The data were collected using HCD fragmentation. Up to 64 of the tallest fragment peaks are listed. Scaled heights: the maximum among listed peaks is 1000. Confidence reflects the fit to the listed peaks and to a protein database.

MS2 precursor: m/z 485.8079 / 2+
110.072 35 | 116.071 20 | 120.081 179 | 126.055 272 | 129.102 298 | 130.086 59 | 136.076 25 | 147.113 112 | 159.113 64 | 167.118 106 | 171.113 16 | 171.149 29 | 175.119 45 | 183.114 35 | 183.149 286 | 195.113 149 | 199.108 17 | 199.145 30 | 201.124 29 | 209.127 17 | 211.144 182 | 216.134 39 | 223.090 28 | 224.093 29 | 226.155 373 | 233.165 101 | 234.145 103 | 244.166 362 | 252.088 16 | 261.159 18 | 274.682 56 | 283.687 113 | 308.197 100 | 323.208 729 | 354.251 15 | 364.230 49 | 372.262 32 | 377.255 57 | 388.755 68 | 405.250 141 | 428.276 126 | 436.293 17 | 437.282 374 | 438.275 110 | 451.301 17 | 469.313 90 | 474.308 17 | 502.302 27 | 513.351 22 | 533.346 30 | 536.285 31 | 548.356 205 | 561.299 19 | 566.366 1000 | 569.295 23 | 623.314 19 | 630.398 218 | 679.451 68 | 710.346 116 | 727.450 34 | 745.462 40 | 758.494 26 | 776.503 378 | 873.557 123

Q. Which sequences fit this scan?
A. PPPLPPKPK
Confidence: 99%

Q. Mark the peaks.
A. {"y1-H2O": 129.10, "y1-NH3": 130.09, "y1": 147.11, "a2": 167.12, "int PL-CO": 183.15, "b2": 195.11, "int PL": 211.14, "y2-H2O": 226.16, "y2": 244.17, "y5(2+)": 283.69, "int PPL": 308.20, "int PPK": 323.21, "y3-H2O": 354.25, "b7(2+)": 364.23, "y3": 372.26, "a4": 377.26, "y7(2+)": 388.76, "b4": 405.25, "int LPPK": 436.29, "y8(2+)": 437.28, "y4-H2O": 451.30, "y4": 469.31, "a5": 474.31, "b5": 502.30, "int PLPPK": 533.35, "y5": 566.37, "int PPLPPK": 630.40, "y6": 679.45, "b7": 727.45, "y7": 776.50, "y8": 873.56}

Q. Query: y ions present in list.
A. y1, y2, y3, y4, y5, y6, y7 and y8.

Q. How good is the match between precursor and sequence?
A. Taking 485.8078 as the calculated m/z, the error equals +0.1 ppm.